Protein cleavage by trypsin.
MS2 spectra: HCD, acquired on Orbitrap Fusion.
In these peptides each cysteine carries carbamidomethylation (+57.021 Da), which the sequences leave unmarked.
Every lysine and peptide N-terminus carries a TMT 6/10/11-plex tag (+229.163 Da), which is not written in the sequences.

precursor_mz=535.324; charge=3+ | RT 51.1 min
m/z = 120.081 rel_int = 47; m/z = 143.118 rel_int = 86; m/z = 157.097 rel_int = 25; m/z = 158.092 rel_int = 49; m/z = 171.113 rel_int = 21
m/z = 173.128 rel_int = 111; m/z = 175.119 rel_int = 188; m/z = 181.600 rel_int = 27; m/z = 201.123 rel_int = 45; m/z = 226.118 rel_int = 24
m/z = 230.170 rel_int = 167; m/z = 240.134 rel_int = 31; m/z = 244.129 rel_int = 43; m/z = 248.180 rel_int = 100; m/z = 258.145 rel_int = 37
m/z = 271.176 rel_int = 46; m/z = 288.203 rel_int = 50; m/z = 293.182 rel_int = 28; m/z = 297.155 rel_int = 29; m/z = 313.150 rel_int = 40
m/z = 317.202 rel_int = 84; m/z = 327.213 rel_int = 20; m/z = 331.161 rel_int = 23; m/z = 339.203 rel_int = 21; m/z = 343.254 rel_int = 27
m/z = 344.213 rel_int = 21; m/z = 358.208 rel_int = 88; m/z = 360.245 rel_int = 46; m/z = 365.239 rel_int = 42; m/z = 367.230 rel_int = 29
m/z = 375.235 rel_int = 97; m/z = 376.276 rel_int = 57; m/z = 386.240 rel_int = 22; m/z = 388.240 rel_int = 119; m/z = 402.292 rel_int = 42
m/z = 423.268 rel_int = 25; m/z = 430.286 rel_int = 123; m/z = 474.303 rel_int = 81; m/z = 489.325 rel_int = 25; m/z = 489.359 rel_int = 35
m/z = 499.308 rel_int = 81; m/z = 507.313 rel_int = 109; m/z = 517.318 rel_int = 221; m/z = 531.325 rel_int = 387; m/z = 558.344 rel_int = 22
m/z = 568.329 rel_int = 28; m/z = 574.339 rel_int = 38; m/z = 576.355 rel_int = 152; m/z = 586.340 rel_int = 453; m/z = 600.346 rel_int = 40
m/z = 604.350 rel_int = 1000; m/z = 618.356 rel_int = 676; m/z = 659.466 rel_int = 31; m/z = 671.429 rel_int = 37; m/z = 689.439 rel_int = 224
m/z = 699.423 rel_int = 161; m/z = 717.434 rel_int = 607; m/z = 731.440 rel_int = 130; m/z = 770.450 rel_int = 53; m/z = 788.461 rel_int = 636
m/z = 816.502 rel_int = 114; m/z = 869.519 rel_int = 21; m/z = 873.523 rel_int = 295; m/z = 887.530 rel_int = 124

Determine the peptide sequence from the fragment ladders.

Taking the precursor at m/z 535.324 with its charge of 3+, we get a neutral mass of 1602.950 Da.

y ions: C-terminus first, starting mass water plus a proton (19.018):
y1 175.119: +156.101 = R
y2 288.203: +113.084 = L/I
y3 375.235: +87.032 = S
y4 474.303: +99.068 = V
y5 531.325: +57.022 = G
y6 618.356: +87.031 = S
y7 731.440: +113.084 = L/I
y8 788.461: +57.021 = G
y9 887.530: +99.069 = V
From the last y ion up to MH+: 716.43 = unidentified residues

From the N-terminus, the b series, with one proton (1.007) as its origin:
b1 317.202: +316.195 = S with the terminal +229.16
b2 430.286: +113.084 = L/I
b3 517.318: +87.032 = S
b4 604.350: +87.032 = S
b5 717.434: +113.084 = L/I
b6 816.502: +99.068 = V
b7 873.523: +57.021 = G

The sequence assigned to this spectrum is SLSSIVGLSGVSLR, and its computed mass is 1602.951 Da. Note that the steps do not separate L from I.

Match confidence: 99%
Fragment annotation: internal GL-CO at 143.118; internal VG at 157.097; y1-NH3 at 158.092; internal GL at 171.113; internal LS-CO at 173.128; y1 at 175.119; internal LS at 201.123; internal SGV-H2O at 226.118; whole tag at 230.170; internal GLS-H2O at 240.134; internal SGV at 244.129; internal GLS at 258.145; y2-NH3 at 271.176; y2 at 288.203; b1 at 317.202; internal SGVS at 331.161; y3-NH3 at 358.208; y3 at 375.235; a2 at 402.292; b2 at 430.286; y4 at 474.303; a3 at 489.325; b3-H2O at 499.308; b3 at 517.318; y5 at 531.325; a4 at 576.355; b4-H2O at 586.340; y6-H2O at 600.346; b4 at 604.350; y6 at 618.356; a5 at 689.439; b5-H2O at 699.423; b5 at 717.434; y7 at 731.440; y8-H2O at 770.450; y8 at 788.461; b6 at 816.502; y9-H2O at 869.519; b7 at 873.523; y9 at 887.530